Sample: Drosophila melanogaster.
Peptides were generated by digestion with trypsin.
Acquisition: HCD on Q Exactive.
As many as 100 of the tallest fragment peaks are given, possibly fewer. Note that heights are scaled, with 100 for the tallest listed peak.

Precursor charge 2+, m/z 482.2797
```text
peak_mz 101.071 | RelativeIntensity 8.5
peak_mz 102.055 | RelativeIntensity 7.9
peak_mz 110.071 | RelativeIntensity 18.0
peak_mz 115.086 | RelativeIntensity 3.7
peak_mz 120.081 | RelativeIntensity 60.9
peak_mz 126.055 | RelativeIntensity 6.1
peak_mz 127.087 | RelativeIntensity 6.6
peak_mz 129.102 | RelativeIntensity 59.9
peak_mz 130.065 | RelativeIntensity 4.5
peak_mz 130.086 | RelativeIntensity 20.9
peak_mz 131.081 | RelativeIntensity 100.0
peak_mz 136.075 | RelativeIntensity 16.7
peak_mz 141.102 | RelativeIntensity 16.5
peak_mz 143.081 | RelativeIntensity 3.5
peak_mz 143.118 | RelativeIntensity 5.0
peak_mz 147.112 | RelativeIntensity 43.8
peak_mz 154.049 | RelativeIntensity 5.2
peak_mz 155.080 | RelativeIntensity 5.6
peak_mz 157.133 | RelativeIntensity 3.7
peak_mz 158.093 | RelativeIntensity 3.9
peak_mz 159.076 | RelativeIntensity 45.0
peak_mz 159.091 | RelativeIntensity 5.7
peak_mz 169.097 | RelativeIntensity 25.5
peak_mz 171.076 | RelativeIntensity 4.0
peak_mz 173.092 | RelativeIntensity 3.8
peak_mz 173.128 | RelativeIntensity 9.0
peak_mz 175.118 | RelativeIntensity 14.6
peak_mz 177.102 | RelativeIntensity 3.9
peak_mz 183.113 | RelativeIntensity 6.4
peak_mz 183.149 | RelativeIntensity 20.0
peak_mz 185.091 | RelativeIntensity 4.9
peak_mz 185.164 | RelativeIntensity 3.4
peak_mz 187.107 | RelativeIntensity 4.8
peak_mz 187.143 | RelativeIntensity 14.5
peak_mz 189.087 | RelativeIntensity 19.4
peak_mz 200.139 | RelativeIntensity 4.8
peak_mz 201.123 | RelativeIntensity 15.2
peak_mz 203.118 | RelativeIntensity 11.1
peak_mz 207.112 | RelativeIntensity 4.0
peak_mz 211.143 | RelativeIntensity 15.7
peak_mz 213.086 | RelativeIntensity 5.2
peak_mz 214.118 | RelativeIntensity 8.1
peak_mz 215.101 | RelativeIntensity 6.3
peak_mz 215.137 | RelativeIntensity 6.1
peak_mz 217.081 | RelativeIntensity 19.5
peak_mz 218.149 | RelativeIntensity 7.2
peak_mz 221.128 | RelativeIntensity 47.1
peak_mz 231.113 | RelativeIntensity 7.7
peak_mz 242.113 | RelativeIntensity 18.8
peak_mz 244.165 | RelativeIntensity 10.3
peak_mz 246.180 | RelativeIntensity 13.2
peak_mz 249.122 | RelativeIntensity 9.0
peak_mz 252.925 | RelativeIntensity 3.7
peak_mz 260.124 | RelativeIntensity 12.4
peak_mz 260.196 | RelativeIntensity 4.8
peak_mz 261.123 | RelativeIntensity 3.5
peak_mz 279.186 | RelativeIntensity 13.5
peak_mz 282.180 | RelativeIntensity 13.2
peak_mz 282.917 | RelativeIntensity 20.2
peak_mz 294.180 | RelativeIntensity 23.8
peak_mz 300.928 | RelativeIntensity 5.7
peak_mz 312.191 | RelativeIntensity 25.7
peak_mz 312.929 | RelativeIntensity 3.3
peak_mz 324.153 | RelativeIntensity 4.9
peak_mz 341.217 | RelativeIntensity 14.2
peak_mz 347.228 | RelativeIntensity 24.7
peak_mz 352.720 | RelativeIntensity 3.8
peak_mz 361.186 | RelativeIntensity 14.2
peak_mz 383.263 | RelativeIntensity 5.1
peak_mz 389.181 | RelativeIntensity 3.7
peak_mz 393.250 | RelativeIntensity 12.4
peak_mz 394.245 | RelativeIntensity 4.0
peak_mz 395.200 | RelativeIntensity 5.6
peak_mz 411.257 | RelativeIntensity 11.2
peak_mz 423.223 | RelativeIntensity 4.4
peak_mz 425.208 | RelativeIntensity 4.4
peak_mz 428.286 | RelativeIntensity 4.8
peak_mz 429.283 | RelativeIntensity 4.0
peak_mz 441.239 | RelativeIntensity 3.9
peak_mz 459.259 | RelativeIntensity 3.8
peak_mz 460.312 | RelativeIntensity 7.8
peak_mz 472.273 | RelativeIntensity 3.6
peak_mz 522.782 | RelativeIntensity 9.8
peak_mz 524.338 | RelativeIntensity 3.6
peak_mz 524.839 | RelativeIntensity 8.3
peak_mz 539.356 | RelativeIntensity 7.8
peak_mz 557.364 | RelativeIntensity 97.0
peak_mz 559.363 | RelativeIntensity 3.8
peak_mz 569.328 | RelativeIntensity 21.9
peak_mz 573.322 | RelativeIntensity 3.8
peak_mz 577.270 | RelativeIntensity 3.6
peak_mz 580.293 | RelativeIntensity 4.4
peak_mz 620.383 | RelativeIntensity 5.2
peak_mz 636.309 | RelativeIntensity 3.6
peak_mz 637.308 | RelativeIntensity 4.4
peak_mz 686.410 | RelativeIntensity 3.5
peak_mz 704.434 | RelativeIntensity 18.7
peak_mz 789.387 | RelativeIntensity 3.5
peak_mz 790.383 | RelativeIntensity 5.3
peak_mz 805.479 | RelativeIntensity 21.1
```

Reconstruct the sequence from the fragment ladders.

Precursor neutral mass is 962.545 Da (m/z 482.2797, charge state 2+).

From the C-terminus, the y series, with water plus one proton (19.018) as its origin:
y1 147.112: +128.094 = K
y2 246.180: +99.068 = V
y3 347.228: +101.048 = T
y4 460.312: +113.084 = L/I
y5 557.364: +97.052 = P
y6 704.434: +147.070 = F
y7 805.479: +101.045 = T
Difference between MH+ and the last y ion: 158.07 = a gap consistent with A + S, or G + T

b ions read from the N-terminal end; the starting point is a proton (1.007):
b2 159.076: +158.069 = a gap consistent with A + S, or G + T
b3 260.124: +101.048 = T

What the steps support is [158.069 Da]TFPLTVK; they leave the rest open. L is written for L/I.

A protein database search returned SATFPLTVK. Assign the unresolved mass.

158.069: SA, 158.069 by calculation
The peptide's calculated mass is 962.544 Da.

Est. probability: 0.99
Matched peaks:
* 120.08 = Imm-F
* 129.10 = y_1-H2O
* 130.09 = y_1-NH3
* 131.08 = a_2
* 147.11 = y_1
* 155.08 = internal-AT-H2O
* 159.08 = b_2
* 173.09 = internal-AT
* 173.13 = internal-TV-CO
* 183.11 = internal-TV-H2O
* 183.15 = internal-PL-CO
* 187.14 = internal-LT-CO
* 201.12 = internal-TV
* 211.14 = internal-PL
* 215.14 = internal-LT
* 221.13 = internal-TF-CO
* 231.11 = internal-TF-H2O
* 242.11 = b_3-H2O
* 246.18 = y_2
* 249.12 = internal-TF
* 260.12 = b_3
* 279.19 = y_5 2+
* 294.18 = internal-PLT-H2O
* 312.19 = internal-PLT
* 347.23 = y_3
* 352.72 = y_6 2+
* 389.18 = b_4-H2O
* 411.26 = internal-PLTV
* 459.26 = internal-TFPL
* 460.31 = y_4
* 539.36 = y_5-H2O
* 557.36 = y_5
* 704.43 = y_6
* 805.48 = y_7